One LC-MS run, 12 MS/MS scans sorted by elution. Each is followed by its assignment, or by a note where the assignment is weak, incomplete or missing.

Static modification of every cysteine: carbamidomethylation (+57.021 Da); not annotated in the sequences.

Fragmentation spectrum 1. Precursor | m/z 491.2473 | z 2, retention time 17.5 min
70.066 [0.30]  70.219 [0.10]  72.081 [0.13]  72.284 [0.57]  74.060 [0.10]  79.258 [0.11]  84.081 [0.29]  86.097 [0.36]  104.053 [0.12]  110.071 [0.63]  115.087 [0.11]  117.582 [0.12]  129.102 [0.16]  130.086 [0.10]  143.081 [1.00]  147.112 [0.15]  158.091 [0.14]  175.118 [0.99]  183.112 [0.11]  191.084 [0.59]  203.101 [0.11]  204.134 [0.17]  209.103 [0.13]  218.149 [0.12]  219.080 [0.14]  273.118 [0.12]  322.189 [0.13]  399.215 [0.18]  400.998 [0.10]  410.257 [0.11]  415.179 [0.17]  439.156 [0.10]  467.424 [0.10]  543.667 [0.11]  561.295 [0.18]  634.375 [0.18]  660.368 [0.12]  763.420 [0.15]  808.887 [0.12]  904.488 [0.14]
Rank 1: SMETTTIAK
Confidence: 0.80
Runners-up: anything else (prob. 0.20)
Assigned peaks:
74.060 → immonium T
84.081 → immonium K-NH3
86.097 → immonium L/I
104.053 → immonium M
129.102 → y1-H2O
130.086 → y1-NH3
147.112 → y1
191.084 → a2
218.149 → y2
219.080 → b2
634.375 → y6
763.420 → y7

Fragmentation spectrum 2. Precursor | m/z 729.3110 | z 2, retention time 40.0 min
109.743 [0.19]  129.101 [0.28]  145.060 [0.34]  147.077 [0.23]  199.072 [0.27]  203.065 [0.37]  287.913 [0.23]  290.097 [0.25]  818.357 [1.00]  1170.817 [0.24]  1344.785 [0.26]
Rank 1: SDEFTVESDCIR
Confidence: 0.25
Runners-up: anything else (prob. 0.75)
Assigned peaks:
203.065 → b2

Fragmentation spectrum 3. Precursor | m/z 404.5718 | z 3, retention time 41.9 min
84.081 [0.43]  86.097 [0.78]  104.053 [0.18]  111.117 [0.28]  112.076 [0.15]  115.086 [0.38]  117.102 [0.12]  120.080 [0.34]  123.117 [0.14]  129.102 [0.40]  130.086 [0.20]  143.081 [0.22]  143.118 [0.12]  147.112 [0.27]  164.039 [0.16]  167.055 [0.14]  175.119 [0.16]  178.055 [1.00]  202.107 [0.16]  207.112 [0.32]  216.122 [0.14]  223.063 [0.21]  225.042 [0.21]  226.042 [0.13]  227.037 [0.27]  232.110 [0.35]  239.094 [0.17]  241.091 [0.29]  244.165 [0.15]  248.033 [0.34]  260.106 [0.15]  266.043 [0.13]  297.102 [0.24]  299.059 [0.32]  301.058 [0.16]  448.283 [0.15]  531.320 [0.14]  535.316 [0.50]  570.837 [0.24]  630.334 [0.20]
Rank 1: AAGLLRPLNMR
Confidence: 0.55
Runners-up: anything else (prob. 0.45)
Assigned peaks:
86.097 → immonium L/I
104.053 → immonium M
115.086 → a2
143.081 → b2
175.119 → y1
535.316 → y9^2
570.837 → y10^2
630.334 → y5

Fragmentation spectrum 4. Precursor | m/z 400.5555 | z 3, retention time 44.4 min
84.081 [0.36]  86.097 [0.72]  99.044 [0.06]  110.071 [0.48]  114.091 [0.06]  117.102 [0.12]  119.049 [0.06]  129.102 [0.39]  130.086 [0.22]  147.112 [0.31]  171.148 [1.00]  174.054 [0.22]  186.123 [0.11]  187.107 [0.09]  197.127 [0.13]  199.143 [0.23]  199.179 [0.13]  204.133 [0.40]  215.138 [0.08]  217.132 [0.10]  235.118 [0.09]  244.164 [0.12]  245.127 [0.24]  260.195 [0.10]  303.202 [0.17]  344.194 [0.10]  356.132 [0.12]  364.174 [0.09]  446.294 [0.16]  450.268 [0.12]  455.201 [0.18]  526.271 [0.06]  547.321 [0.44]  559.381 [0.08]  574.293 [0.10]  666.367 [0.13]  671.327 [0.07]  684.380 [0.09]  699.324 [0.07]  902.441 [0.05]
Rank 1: HLRDITGM(ox)LK
Confidence: 0.35
Runners-up: anything else (prob. 0.65)
Assigned peaks:
84.081 → immonium K-NH3
86.097 → immonium L/I
110.071 → immonium H
129.102 → y1-H2O
130.086 → y1-NH3
147.112 → y1
204.133 → b3^2
260.195 → y2

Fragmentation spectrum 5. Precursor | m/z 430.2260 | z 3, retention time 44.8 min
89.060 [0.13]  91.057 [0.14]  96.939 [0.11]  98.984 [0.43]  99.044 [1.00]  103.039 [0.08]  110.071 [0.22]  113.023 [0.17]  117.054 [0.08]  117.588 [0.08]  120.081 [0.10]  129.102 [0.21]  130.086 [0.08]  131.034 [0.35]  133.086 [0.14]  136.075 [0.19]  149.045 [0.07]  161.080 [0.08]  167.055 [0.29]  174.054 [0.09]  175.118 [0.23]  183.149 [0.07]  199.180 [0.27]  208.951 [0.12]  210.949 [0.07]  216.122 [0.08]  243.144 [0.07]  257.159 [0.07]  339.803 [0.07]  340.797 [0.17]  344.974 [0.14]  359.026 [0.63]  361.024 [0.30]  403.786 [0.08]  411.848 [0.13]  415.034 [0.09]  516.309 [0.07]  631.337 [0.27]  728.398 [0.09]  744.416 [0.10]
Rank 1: no reliable match

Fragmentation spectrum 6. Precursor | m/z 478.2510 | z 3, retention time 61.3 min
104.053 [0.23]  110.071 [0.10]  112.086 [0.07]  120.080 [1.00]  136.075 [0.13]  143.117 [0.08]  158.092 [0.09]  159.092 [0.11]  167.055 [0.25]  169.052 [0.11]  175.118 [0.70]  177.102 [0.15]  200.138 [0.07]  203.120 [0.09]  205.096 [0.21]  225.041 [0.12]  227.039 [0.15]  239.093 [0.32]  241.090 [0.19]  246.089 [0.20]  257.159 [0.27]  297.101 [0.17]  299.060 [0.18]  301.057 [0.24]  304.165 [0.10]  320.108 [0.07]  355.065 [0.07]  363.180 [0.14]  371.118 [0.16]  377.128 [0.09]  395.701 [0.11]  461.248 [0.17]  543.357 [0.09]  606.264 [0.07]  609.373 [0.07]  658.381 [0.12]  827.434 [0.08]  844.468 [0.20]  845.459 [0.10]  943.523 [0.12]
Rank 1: KIDVEMKLEGDR
Confidence: 0.35
Runners-up: anything else (prob. 0.65)
Assigned peaks:
104.053 → immonium M
112.086 → immonium R-NH3
158.092 → y1-NH3
175.118 → y1
827.434 → b7-NH3
844.468 → b7

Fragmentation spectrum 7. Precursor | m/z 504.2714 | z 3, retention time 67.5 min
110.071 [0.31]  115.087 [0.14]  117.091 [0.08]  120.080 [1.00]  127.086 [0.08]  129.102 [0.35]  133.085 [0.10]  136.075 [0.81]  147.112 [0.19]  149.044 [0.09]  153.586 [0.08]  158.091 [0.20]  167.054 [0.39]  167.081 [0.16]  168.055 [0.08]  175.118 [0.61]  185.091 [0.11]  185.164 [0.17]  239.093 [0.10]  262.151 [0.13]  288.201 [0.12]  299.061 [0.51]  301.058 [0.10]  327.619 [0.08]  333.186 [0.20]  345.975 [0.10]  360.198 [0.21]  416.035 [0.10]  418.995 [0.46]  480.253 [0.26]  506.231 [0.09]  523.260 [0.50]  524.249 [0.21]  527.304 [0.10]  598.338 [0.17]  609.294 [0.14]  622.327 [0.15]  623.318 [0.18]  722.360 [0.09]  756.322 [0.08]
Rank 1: unidentified

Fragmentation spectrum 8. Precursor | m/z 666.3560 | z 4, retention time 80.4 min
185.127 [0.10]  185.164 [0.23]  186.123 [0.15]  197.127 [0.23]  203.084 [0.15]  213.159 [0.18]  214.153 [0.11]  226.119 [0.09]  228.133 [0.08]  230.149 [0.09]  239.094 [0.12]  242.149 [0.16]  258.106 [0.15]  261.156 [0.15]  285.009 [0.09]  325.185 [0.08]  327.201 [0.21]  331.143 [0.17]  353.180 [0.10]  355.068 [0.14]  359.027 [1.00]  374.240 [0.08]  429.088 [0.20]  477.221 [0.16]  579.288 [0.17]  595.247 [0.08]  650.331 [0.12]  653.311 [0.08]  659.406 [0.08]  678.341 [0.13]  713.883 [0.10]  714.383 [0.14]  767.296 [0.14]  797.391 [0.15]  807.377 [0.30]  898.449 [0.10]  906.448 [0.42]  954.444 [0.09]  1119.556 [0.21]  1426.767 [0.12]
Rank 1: no reliable match

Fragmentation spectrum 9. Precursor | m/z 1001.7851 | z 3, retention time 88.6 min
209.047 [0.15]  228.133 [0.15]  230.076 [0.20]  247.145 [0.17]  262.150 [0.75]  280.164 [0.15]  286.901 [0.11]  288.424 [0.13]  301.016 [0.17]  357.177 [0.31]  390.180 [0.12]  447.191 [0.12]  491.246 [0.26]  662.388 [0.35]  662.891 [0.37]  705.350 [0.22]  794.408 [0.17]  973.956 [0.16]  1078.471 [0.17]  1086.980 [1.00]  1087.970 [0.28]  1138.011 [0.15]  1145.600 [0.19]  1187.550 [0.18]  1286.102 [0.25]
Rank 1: no confident match

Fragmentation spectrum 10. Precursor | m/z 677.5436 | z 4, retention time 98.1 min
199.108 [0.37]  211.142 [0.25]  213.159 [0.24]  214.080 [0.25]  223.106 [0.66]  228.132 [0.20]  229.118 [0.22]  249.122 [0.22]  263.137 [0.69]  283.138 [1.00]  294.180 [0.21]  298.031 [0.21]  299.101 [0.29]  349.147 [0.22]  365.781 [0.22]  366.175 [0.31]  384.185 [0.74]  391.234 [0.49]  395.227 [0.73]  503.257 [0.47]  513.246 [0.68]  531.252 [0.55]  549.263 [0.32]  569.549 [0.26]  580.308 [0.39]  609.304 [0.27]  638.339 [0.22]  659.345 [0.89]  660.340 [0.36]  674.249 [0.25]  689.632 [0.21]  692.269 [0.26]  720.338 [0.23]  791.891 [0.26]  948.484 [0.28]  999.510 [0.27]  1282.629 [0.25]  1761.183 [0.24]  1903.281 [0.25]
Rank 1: no reliable match

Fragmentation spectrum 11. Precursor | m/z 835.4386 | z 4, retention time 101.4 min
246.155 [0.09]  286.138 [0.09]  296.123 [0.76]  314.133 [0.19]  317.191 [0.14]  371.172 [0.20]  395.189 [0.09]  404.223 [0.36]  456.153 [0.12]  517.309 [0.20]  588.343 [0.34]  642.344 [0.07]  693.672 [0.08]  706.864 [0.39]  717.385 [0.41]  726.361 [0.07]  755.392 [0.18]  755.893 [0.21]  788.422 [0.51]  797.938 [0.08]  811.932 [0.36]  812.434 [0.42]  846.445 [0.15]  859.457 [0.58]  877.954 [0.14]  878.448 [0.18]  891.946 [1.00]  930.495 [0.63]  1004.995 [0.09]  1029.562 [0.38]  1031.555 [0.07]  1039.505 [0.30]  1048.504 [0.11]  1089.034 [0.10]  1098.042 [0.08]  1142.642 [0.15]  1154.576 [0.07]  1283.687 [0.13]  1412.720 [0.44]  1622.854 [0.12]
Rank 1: no peptide assigned

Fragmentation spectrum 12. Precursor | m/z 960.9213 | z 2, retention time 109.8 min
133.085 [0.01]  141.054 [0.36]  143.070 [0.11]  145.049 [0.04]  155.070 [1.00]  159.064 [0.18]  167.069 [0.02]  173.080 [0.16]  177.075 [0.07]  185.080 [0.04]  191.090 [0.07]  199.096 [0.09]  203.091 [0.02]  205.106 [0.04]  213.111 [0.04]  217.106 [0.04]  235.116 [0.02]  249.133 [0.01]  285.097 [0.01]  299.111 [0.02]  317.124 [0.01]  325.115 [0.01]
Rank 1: none found

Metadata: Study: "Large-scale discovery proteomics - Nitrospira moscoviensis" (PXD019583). Organism of origin: Nitrospira moscoviensis. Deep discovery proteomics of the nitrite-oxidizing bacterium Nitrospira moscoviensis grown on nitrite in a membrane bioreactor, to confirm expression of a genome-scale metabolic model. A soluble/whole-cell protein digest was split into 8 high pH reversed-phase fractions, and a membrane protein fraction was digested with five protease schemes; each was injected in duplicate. Sample conditions: run type: fraction series; strain: M-1; genome: NZ_CP011801.1; material: cells; medium: NOB mineral salts medium with nitrite; setting: membrane bioreactor, steady state; extract: soluble protein fraction, high pH reversed-phase fractionated; fraction: high pH fraction 8. Protease: trypsin. Spectrometer: Q Exactive.